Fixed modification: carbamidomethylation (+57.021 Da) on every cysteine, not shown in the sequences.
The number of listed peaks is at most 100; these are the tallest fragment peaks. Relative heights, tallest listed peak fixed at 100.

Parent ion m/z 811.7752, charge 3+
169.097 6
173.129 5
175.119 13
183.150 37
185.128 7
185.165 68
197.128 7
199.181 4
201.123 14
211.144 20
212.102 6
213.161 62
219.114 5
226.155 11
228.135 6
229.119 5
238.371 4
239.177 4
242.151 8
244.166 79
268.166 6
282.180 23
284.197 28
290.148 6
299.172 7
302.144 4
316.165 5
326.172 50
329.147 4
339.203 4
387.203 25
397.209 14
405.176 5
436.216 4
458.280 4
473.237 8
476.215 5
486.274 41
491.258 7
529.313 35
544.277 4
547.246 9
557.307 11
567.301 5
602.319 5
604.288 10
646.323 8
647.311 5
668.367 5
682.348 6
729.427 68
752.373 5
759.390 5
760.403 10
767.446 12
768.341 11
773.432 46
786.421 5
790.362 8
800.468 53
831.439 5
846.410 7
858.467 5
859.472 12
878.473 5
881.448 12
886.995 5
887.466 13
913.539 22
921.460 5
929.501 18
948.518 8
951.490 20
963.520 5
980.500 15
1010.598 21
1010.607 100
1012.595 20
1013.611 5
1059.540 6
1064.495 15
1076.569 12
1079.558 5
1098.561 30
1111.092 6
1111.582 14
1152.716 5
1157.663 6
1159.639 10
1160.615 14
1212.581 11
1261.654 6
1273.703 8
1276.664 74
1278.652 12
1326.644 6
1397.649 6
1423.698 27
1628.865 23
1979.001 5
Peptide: IVAFADAAVAPIDFPIAPAFAVPK with a sodium ion in place of a proton (+21.982 Da) (unlocalised) (confidence 90%)
Observed mass: 2432.304 Da
What each peak is: 1010.607 -> y10; 244.166 -> y2; 1276.664 -> b13; 729.427 -> y7; 185.165 -> a2; 213.161 -> b2; 800.468 -> y8; 183.150 -> internal PI-CO; 284.197 -> b3; 1423.698 -> b14; 387.203 -> internal APAF; 282.180 -> internal API; 913.539 -> y9; 211.144 -> internal PI; 929.501 -> b10; 1160.615 -> y23²⁺; 226.155 -> y2-H2O; 242.151 -> internal AAV; 197.128 -> internal VP; 185.128 -> internal IA; 290.148 -> internal AFA; 268.166 -> internal VAP; 1111.092 -> y22²⁺; 169.097 -> internal AP; 1157.663 -> y11; 316.165 -> internal PAF; 759.390 -> b8; 219.114 -> internal AF; 858.467 -> b9; 405.176 -> internal AFAD; 339.203 -> internal AVAP; 329.147 -> internal ADAA

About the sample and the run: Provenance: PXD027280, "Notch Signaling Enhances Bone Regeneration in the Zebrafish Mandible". The biological material was derived from Danio rerio. Experimental condition: material: regenerating mandible tissue. The digest was prepared with trypsin. Instrument of acquisition: Q Exactive HF. Fragment m/z values are singly charged equivalents where a charge could be assigned, and as recorded otherwise.